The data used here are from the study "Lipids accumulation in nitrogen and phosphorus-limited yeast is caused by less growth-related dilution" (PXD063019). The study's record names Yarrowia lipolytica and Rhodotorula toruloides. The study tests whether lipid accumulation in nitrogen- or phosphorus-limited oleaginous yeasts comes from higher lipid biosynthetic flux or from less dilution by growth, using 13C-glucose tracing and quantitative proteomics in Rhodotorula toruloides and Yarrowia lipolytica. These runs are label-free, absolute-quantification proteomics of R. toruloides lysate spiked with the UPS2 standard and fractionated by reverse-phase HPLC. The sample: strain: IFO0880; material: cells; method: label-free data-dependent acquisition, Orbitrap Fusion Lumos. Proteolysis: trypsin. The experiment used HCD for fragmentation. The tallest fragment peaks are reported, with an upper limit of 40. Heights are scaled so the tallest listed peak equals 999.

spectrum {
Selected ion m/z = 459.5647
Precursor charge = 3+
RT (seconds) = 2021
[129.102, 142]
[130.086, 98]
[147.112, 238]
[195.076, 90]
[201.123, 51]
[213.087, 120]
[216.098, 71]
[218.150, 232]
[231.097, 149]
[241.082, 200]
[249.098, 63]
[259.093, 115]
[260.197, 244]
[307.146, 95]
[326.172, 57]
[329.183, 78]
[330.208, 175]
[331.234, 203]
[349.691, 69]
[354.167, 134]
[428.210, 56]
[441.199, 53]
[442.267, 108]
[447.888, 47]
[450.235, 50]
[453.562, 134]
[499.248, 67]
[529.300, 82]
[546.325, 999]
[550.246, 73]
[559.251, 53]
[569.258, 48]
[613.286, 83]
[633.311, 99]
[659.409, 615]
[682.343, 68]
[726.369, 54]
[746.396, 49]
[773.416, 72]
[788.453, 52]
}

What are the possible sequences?
EHLHNLEEDLK 99%

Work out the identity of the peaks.
129.102 = y1-H2O | 130.086 = y1-NH3 | 147.112 = y1 | 249.098 = b2-H2O | 260.197 = y2 | 307.146 = b5-H2O++ | 428.210 = b7-H2O++ | 453.562 = precursor-H2O+++ | 499.248 = y8++ | 550.246 = b9-H2O++ | 559.251 = b9++ | 613.286 = b5-H2O | 633.311 = y5 | 726.369 = b6-H2O | 746.396 = y6

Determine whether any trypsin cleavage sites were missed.
Missed cleavages: none.